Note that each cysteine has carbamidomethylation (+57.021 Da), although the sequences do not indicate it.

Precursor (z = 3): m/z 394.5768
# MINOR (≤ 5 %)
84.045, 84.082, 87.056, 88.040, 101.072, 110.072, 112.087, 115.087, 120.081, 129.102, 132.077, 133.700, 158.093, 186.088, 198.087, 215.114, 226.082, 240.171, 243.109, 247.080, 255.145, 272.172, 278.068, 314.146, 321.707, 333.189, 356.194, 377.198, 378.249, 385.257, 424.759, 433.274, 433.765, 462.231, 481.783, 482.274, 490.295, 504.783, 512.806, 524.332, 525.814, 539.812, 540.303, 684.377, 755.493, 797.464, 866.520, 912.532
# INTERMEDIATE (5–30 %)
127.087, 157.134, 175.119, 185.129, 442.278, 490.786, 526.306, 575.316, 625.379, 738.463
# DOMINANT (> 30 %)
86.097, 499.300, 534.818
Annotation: 175.12 (y1 +R); 272.17 (y2 +P); 385.26 (y3 +L); 321.71 (y5^2 +TR); 755.49 (y6 +I); 378.25 (y6^2); 442.28 (y7^2 +Q); 499.30 (y8^2 +N); 534.82 (y9^2 +A); 185.13 (b2 +LA); 797.46 (b7); 158.09 (y1-NH3); 255.15 (y2-NH3); 524.33 (y4-NH3); 625.38 (y5-NH3); 738.46 (y6-NH3); 866.52 (y7-NH3); 433.27 (y7-H2O^2); 433.77 (y7-NH3^2); 490.30 (y8-H2O^2); 490.79 (y8-NH3^2); 525.81 (y9-H2O^2); 526.31 (y9-NH3^2); 157.13 (a2); 186.09 (AN internal); 215.11 (NQ-CO internal); 243.11 (NQ internal); 314.15 (ANQ internal); 356.19 (NQI internal); 84.05 (immonium Q-NH3); 86.10 (immonium L/I); 87.06 (immonium N); 101.07 (immonium Q); 112.09 (immonium R-NH3)
Candidates, best first: {"LANQITRLPR": 0.99}
Modified residues: none | Elemental formula: C51H92N18O14 | Share of listed intensity explained: 86% | Cleavages seen: 8 of 9 | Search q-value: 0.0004 | Protein: Threonine synthase (thrC, A0A0S4KR17) | Protein positions: 208-217 | Neutral mass: 1180.709 Da | Order taken from the database: T6-R7

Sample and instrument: Species sampled: Candidatus Nitrospira inopinata. The digest was prepared with trypsin. The instrument was Q Exactive HF, and the fragmentation method was HCD.